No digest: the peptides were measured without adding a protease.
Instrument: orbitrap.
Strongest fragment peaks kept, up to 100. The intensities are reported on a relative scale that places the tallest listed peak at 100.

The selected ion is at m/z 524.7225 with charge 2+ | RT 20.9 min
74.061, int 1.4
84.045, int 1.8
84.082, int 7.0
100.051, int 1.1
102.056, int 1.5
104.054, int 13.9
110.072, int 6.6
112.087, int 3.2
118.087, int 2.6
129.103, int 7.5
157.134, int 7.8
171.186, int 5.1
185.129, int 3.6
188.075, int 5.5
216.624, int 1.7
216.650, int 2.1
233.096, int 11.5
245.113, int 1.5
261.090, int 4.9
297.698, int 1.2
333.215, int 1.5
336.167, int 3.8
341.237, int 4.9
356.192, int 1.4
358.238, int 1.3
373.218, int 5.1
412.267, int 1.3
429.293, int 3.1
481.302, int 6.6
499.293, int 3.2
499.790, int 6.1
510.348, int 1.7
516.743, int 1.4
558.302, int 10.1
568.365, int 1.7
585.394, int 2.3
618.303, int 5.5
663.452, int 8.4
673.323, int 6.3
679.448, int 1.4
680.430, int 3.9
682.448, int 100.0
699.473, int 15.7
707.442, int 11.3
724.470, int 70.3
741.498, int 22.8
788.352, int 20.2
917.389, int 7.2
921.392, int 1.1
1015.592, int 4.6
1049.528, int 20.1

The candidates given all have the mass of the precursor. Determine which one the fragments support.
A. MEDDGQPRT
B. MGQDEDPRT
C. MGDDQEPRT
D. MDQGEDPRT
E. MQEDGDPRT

A; MEDDGQPRT.

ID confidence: very high
Explained peaks: 373.218 y3, 558.302 y5, 673.323 y6, 788.352 y7, 917.389 y8, 261.090 b2, 102.056 y1-H2O, 356.192 y3-NH3, 233.096 a2, 74.061 immonium T, 84.045 immonium E-H2O, 104.054 immonium M, 112.087 immonium R-NH3